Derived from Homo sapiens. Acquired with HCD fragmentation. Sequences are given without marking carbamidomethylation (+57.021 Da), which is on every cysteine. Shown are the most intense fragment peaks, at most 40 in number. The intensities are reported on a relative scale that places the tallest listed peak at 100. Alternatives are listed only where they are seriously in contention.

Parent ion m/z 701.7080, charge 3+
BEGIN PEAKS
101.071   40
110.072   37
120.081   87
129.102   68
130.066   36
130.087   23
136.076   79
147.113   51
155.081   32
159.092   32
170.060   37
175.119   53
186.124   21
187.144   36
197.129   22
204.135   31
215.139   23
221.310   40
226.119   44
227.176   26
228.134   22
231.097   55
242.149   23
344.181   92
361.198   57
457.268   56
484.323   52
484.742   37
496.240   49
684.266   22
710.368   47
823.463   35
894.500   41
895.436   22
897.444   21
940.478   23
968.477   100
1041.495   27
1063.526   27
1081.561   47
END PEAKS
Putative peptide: TGNLRPEEALQALTIYEGK
Assignment confidence: secure, 99%
Mods: none | Calculated mass: 2102.1008 Da | Matched intensity: 43% | Source protein: Cytoplasmic dynein 1 heavy chain 1 (DYNC1H1, Q14204) | Species: Homo sapiens | Residues whose order the peaks leave open: T1-E8, T14-I15, Y16-E17
Ions assigned:
BEGIN PEAKS
101.071   40 (immonium Q)
110.072   37 (?)
120.081   87 (?)
129.102   68 (y1-H2O)
130.066   36 (?)
130.087   23 (y1-NH3)
136.076   79 (immonium Y)
147.113   51 (y1)
155.081   32 (?)
159.092   32 (?)
170.060   37 (?)
175.119   53 (?)
186.124   21 (y2-H2O)
187.144   36 (?)
197.129   22 (?)
204.135   31 (y2)
215.139   23 (?)
221.310   40 (?)
226.119   44 (?)
227.176   26 (?)
228.134   22 (?)
231.097   55 (?)
242.149   23 (?)
344.181   92 (?)
361.198   57 (?)
457.268   56 (?)
484.323   52 (?)
484.742   37 (b9 2+)
496.240   49 (y4)
684.266   22 (?)
710.368   47 (y6)
823.463   35 (y7)
894.500   41 (y8)
895.436   22 (?)
897.444   21 (b8)
940.478   23 (a9)
968.477   100 (b9)
1041.495   27 (?)
1063.526   27 (?)
1081.561   47 (b10)
END PEAKS